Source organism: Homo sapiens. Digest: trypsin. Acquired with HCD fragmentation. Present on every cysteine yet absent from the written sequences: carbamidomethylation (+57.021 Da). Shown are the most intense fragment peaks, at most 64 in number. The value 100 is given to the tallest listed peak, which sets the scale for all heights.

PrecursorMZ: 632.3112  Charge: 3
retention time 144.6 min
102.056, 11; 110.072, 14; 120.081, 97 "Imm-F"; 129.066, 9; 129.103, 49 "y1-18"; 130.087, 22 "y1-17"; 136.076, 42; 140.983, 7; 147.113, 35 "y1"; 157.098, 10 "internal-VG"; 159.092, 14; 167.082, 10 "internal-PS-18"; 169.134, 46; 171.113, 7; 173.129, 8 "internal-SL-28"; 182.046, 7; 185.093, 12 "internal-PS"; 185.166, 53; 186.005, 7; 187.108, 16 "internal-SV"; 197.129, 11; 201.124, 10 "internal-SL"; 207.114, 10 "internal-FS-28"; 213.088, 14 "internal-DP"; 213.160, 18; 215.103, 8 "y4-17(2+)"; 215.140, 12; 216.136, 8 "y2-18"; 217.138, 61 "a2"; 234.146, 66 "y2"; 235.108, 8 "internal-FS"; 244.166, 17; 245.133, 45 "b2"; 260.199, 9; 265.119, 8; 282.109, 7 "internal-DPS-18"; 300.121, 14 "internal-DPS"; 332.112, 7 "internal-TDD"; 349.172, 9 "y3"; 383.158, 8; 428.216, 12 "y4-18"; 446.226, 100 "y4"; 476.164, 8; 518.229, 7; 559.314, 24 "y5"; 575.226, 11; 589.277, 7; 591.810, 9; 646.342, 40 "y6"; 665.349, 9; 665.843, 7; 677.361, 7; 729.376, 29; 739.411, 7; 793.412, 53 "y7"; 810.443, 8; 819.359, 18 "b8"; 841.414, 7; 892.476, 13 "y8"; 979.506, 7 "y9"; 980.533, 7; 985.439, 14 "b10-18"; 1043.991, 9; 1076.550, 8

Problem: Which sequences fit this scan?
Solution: IMVGSTDDPSVFSLPDSK - 0.99